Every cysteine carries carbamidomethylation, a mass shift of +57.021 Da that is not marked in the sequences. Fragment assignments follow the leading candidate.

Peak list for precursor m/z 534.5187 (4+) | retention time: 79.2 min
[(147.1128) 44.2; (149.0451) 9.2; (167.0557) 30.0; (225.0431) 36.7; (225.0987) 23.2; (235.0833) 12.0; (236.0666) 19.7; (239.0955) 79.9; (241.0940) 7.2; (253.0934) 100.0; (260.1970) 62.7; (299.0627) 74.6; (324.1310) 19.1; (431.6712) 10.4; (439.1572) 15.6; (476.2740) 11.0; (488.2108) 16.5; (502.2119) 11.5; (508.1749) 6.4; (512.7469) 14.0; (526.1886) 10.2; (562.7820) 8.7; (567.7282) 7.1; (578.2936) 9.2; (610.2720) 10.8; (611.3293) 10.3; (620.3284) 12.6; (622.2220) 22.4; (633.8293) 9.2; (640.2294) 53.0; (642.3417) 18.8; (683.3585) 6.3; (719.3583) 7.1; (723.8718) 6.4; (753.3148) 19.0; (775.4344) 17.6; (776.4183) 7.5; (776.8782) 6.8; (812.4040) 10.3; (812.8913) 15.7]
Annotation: none made
Top hit: no confident match

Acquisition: The sample was obtained from Arabidopsis thaliana. Sample conditions: strain: Col-0; material: roots; treatment: naphthyl acetic acid; dose: 5 µM; time: 3 days after treatment (17 days growth); medium: 0.3x Murashige and Skoog, 1% sucrose, liquid; extract: anti-GFP co-immunoprecipitation of crosslinked microsomes. Peptides were generated by digestion with trypsin. Acquired on Q Exactive.